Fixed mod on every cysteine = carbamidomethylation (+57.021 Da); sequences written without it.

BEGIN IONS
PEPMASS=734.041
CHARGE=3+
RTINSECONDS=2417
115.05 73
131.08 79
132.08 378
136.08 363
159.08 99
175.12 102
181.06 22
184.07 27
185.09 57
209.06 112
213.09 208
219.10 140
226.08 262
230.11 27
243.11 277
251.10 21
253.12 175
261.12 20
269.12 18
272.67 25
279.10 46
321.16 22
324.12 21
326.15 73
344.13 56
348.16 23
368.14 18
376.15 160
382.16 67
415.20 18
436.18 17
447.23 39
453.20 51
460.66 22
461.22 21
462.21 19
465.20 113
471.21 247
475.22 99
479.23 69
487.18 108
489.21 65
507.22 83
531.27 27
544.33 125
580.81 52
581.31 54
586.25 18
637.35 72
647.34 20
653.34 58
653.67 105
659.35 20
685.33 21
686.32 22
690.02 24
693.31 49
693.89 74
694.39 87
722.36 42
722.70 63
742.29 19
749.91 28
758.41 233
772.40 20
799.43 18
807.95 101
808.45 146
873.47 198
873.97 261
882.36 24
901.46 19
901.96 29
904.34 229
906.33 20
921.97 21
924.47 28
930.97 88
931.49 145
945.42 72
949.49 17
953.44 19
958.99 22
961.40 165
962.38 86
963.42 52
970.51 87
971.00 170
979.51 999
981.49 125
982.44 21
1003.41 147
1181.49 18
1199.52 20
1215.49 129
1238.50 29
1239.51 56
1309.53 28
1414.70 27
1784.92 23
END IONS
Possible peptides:
  NQPDMVELLVHHGADVNRR - high
Calculated monoisotopic mass: 2199.0967 Da; Bonds covered: 13 of 18; Protein's organism: Homo sapiens; Precursor neutral mass: 2199.101 Da
What each peak is: {"y1": 175.12, "b2-NH3": 226.08, "b2": 243.11, "y4^2": 272.67, "int(PDM)": 344.13, "y9^2": 531.27, "y4": 544.33, "y10^2": 580.81, "y10^2 iso1": 581.31, "y11^2": 637.35, "y17^3": 653.34, "y17^3 iso1": 653.67, "y5": 659.35, "y12^2": 693.89, "y12^2 iso1": 694.39, "y13-NH3^2": 749.91, "y13^2": 758.41, "y14-NH3^2": 799.43, "y14^2": 807.95, "y14^2 iso1": 808.45, "y15^2": 873.47, "y15^2 iso1": 873.97, "y16-H2O^2": 921.97, "y8": 924.47, "y16^2": 930.97, "y17-H2O^2": 970.51, "y17-NH3^2": 971.00, "y17^2": 979.51}

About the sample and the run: Sample origin: Homo sapiens. The protein sample was treated with trypsin for digestion. Ion dissociation was performed by HCD.